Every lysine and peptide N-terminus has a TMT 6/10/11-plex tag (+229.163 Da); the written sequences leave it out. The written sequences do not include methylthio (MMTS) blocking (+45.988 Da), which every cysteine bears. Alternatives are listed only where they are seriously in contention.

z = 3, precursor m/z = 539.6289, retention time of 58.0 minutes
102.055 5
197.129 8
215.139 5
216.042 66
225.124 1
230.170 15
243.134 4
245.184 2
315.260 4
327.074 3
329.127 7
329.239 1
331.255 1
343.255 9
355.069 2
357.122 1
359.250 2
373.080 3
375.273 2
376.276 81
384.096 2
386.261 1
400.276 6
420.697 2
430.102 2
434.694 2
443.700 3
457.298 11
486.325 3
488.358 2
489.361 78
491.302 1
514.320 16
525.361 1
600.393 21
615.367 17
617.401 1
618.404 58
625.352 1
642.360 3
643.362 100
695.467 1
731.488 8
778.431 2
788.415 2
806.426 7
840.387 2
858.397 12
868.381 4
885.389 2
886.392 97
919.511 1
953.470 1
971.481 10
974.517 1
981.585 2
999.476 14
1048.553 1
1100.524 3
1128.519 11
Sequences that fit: {"IGGGEY[Phospho]IELK": 0.99}
Mods: phosphorylation on Y6
Chemical formula: C65[13C]8H120N13[15N]2O23P
Bond coverage: 9 of 9
Protein match: Titin (Ttn, A2ASS6)
Position in protein: 16348-16357
Order taken from the database: none
Peak labels:
| m/z | ion |
|---|---|
| 102.06 | E immonium |
| 215.14 | int. IE-28 |
| 216.04 | Y(ph) immonium |
| 225.12 | int. IE-18 |
| 230.17 | whole tag |
| 243.13 | int. IE |
| 245.18 | y2(2+) |
| 315.26 | a1 |
| 329.13 | int. Y[Phospho]I-28 |
| 343.26 | b1 |
| 355.07 | int. EY[Phospho]-18 |
| 357.12 | int. Y[Phospho]I |
| 359.25 | y1-17 |
| 373.08 | int. EY[Phospho] |
| 376.28 | y1 |
| 400.28 | b2 |
| 430.10 | int. GEY[Phospho] |
| 457.30 | b3 |
| 486.33 | a4 |
| 489.36 | y2 |
| 514.32 | b4 |
| 600.39 | y3-18 |
| 615.37 | a5 |
| 618.40 | y3 |
| 625.35 | b5-18 |
| 643.36 | b5 |
| 731.49 | y4 |
| 858.40 | a6 |
| 868.38 | b6-18 |
| 886.39 | b6 |
| 971.48 | a7 |
| 974.52 | y5 |
| 999.48 | b7 |
| 1100.52 | a8 |
| 1128.52 | b8 |

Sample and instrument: The origin of the sample is Mus musculus. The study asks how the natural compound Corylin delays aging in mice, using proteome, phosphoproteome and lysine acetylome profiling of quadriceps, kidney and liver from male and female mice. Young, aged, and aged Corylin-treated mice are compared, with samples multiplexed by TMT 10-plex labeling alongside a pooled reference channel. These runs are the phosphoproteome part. Conditions of this sample: strain: C57BL/6J; material: quadriceps muscle; extract: TiO2 phosphopeptide enrichment (acetyl-lysine flow-through); sex: male; mixed groups: young, aged, aged + Corylin, pooled reference. The digesting enzyme was trypsin. Mass spectrometer: Orbitrap Fusion Lumos.